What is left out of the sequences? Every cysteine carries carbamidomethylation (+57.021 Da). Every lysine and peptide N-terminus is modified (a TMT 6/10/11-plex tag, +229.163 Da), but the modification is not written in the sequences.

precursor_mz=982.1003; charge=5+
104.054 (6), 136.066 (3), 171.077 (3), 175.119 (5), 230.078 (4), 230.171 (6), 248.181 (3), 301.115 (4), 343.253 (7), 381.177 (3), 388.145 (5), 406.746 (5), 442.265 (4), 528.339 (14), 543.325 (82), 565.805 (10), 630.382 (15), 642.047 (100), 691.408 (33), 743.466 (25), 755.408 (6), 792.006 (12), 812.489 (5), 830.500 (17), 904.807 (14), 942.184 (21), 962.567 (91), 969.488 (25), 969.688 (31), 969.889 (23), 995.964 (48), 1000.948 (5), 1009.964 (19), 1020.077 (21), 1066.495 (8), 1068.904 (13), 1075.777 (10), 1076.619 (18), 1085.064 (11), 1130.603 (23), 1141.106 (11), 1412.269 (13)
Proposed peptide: LWTLSANDMEDDSM(+15.99)DLIDSDELLDPEDLKKPDPASLR
Probability correct: 0.45
Other possibilities: LWTLSANDM(+15.99)EDDSMDLIDSDELLDPEDLKKPDPASLR (0.45)
Localization is not certain.
Source protein: Anamorsin (CIAPIN1, Q6FI81)
Organism: Homo sapiens
Peak identities under the best match: {"104.05": "M immonium", "175.12": "y1", "230.08": "int(ND)", "230.17": "whole tag", "301.12": "int(AND)", "343.25": "b1", "381.18": "int(PDPA)", "388.15": "int(SAND)", "528.34": "y10+++", "543.33": "y5", "630.38": "b3", "642.05": "y13+++", "743.47": "b4", "755.41": "y7", "792.01": "y10++", "812.49": "b5-H2O", "830.50": "b5", "942.18": "y21+++", "962.57": "y13++", "1020.08": "y14++", "1076.62": "y15++", "1130.60": "b8"}

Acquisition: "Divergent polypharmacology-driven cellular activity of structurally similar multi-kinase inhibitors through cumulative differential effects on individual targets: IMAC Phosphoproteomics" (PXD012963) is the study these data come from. The sample under study is from Homo sapiens. Proteins were subjected to digestion with trypsin. Instrument | Q Exactive.